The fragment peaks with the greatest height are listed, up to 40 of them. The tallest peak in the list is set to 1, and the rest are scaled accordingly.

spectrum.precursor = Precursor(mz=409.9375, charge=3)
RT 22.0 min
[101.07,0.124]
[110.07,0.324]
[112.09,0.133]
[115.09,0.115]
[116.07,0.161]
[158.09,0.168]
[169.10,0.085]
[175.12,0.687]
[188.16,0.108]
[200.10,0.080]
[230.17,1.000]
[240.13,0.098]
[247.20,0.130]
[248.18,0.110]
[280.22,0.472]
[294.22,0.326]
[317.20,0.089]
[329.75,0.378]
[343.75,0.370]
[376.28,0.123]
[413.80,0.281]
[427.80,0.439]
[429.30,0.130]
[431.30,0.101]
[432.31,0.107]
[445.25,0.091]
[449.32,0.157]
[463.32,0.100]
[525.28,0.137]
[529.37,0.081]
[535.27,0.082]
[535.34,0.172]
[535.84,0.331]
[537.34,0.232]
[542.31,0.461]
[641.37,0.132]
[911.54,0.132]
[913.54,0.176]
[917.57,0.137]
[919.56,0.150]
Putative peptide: (+229.16)-K(+229.16)VPAAQR (confidence 0.99)
Mods: a TMT 6/10/11-plex tag on the N-terminus and a TMT 6/10/11-plex tag on K1 | Precursor mass error: +3.4 ppm | Matched intensity: 49% | Backbone bonds with an ion: 6 of 6 | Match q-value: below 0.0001 | Protein's organism: Mus musculus | Neutral mass: 1226.791 Da
Marked peaks:
- tag ion, 230.17
- y1, 175.12
- y5, 542.31
- b4++, 427.80
- b2++, 343.75
- b1++, 294.22
- y1-NH3, 158.09
- y5-NH3, 525.28
- immonium R-NH3, 112.09
- y6, 641.37
- immonium Q, 101.07
- b5++, 463.32
- PAA internal, 240.13
- y4, 445.25

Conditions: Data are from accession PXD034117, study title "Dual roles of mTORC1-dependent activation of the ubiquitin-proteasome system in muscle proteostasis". The sample was taken from Mus musculus. The proteins underwent trypsin digestion. Instrument of acquisition: Q Exactive HF.